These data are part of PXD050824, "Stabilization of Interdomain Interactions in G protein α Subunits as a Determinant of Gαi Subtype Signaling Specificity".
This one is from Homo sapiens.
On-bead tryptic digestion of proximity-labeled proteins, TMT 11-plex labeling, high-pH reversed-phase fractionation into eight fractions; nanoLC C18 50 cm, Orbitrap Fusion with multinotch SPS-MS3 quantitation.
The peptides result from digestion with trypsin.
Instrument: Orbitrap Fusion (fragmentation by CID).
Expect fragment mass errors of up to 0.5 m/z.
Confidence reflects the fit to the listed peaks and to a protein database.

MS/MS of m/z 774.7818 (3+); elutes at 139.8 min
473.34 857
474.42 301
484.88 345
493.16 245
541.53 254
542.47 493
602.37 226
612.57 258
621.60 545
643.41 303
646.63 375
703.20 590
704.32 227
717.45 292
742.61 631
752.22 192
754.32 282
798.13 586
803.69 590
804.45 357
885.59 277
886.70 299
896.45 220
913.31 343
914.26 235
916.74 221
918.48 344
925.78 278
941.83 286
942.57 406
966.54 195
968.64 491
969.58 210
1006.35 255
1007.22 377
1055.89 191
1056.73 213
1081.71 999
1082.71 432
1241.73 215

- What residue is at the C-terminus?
  K, lysine.

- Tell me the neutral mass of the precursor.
  2321.324 Da; that is (m/z − 1.00728) times 3.

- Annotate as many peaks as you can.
  473.34 is y2, 474.42 is y2 M+1, 541.53 is b8++, 602.37 is y3, 612.57 is y9-H2O++, 621.60 is y9++, 643.41 is b4, 646.63 is b10++, 703.20 is b11++, 717.45 is y4, 803.69 is b13++, 804.45 is y5, 916.74 is b15-H2O++, 918.48 is y6, 925.78 is b15++, 968.64 is b7, 969.58 is b7 M+1, 1081.71 is b8, 1082.71 is b8 M+1, 1241.73 is y9

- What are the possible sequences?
  1. (tmt)-VNSLPEVLPILNSDEPK(tmt) (99%)

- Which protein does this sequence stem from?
  Integrin alpha-6 (ITGA6, P23229), residues 636 to 652.